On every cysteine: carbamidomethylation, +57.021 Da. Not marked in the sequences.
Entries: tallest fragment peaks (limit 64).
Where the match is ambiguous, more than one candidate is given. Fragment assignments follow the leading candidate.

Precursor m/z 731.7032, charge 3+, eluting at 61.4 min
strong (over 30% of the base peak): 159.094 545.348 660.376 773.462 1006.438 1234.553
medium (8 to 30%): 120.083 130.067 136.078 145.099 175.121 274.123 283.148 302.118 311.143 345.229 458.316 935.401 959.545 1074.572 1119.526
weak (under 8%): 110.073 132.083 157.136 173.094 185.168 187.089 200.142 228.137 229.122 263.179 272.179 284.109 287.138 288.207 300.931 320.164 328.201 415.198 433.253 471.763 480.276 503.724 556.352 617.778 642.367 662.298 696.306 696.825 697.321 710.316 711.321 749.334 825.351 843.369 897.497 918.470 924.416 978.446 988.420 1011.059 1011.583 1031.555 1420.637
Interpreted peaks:
  175.12 y1
  288.21 y2
  345.23 y3
  458.32 y4
  545.35 y5
  660.38 y6
  773.46 y7
  959.55 y8
  480.28 y8^2
  1074.57 y9
  311.14 b2
  662.30 b5
  749.33 b6
  935.40 b8
  1006.44 b9
  503.72 b9^2
  1119.53 b10
  1234.55 b11
  617.78 b11^2
  1420.64 b12
  328.20 y3-17
  642.37 y6-18
  471.76 y8-17^2
  988.42 b9-18
  283.15 a2
  978.45 a9
  229.12 int ID
  274.12 int DW-28
  302.12 int DW
  110.07 Imm-H
  120.08 Imm-F
  136.08 Imm-Y
  159.09 Imm-W
Candidate peptides:
1. YFVDHSGEAIDWLDSIGIR (prob. 99%)
Chemical formula: C100H145N25O31; Theoretical neutral mass: 2192.0538 Da; Error: +15.5 ppm; Intensity explained: 81%; Observed mass: 2192.088 Da

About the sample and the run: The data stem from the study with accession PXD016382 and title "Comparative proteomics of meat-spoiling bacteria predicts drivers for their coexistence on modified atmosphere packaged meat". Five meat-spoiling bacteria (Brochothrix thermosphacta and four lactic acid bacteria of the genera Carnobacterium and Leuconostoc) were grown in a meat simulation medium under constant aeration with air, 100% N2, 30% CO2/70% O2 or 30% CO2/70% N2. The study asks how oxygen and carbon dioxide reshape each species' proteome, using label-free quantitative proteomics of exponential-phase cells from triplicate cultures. Experimental condition: material: bacterial cells; medium: meat simulation medium; time: exponential growth phase. Digestion: trypsin. Peptides were fragmented with HCD and the spectra were recorded on Q Exactive HF-X.